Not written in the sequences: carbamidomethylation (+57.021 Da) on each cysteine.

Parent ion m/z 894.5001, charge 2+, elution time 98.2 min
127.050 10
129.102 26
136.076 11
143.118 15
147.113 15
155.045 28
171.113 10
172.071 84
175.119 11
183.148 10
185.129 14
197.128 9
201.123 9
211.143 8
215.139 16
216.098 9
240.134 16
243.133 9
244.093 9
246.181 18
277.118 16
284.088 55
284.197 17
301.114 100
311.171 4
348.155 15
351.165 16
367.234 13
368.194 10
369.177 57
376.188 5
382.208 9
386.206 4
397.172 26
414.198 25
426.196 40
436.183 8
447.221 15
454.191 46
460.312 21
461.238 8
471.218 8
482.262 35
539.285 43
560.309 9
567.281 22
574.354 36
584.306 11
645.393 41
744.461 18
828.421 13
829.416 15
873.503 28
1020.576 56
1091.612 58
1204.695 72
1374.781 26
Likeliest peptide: GNELGILAFEVANTIVK (near certain)
Formula: C81H134N20O25
Theoretical neutral mass: 1786.9829 Da
Precursor mass error: +1.5 ppm
Share of listed intensity explained: 72%
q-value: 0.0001
Residues the ladder does not order: G1-N2, T14-I15
Labelled peaks:
- 129.10: y1-H2O
- 143.12: LG-CO internal
- 147.11: y1
- 155.05: b2-NH3
- 171.11: LG internal
- 172.07: b2
- 185.13: LA internal
- 197.13: TI-H2O internal
- 215.14: TI internal
- 216.10: NT internal
- 243.13: EL internal
- 244.09: NE internal
- 246.18: y2
- 277.12: FE internal
- 284.09: b3-NH3
- 284.20: LGI internal
- 301.11: b3
- 348.16: AFE internal
- 376.19: FEV internal
- 386.21: a4
- 397.17: b4-NH3
- 414.20: b4
- 447.22: AFEV internal
- 454.19: b5-NH3
- 460.31: y4
- 461.24: LAFE internal
- 471.22: b5
- 567.28: b6-NH3
- 574.35: y5
- 584.31: b6
- 645.39: y6
- 744.46: y7
- 873.50: y8
- 1020.58: y9
- 1091.61: y10
- 1204.70: y11

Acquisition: This sample is of Arabidopsis thaliana origin. The sample: strain: Col-0; material: roots; treatment: naphthyl acetic acid; dose: 5 µM; time: 3 days after treatment (17 days growth); medium: 0.3x Murashige and Skoog, 1% sucrose, liquid; extract: anti-GFP co-immunoprecipitation of crosslinked microsomes. Digestion enzyme: trypsin. Instrument | Q Exactive.